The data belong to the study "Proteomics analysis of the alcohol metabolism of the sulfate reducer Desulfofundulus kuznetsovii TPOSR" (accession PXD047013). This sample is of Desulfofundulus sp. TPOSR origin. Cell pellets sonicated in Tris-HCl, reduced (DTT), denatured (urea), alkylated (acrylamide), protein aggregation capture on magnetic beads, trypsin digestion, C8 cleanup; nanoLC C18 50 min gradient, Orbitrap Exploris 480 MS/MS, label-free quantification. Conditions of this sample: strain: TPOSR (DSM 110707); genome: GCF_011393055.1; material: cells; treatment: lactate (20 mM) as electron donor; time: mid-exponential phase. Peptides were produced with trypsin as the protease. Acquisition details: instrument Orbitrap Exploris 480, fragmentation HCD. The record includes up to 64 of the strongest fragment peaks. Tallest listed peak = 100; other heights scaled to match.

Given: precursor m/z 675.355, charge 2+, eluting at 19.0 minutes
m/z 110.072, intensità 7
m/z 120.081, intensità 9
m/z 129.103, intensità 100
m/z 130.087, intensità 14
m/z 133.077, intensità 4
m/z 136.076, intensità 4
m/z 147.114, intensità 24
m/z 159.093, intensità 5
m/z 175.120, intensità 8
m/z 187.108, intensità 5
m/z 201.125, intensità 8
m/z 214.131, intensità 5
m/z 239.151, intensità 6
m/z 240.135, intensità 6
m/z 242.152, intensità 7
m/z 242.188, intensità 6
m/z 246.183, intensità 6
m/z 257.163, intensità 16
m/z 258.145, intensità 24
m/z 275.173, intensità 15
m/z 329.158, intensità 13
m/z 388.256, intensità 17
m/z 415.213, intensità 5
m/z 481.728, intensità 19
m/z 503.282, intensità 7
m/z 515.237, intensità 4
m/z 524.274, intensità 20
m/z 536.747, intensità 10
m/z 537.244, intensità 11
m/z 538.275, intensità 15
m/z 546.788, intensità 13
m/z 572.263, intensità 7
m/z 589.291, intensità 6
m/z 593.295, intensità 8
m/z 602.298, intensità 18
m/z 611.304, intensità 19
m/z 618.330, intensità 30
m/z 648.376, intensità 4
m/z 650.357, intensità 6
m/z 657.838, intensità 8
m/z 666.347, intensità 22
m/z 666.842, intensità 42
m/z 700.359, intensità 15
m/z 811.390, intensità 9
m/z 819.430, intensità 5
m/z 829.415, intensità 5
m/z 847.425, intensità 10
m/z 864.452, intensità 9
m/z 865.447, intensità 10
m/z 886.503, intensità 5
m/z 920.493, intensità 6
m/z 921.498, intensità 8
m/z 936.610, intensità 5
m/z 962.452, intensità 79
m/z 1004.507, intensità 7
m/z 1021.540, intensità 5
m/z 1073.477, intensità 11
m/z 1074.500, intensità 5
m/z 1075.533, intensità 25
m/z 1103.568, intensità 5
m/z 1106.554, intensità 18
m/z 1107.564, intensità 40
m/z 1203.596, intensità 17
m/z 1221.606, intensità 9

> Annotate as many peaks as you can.
mz,ion
120.081,immonium F
129.103,y1-H2O
130.087,y1-NH3
147.114,y1
159.093,immonium W
214.131,b2
242.152,internal IQ
257.163,y2-H2O
258.145,y2-NH3
275.173,y2
329.158,b3
388.256,y3
415.213,b7-H2O(2+)
481.728,b8(2+)
503.282,y4
515.237,b4
538.275,b9(2+)
572.263,b5
593.295,b10-H2O(2+)
602.298,b10(2+)
650.357,y5
666.347,p-H2O(2+)
666.842,p-NH3(2+)
700.359,b6
819.430,a7
829.415,b7-H2O
847.425,b7
962.452,b8
1004.507,y8-NH3
1021.540,y8
1075.533,b9
1203.596,b10

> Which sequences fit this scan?
1. GRDWGKFDIQK (99%)

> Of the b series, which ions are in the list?
b2, b3, b4, b5, b6, b7, b8, b9 and b10.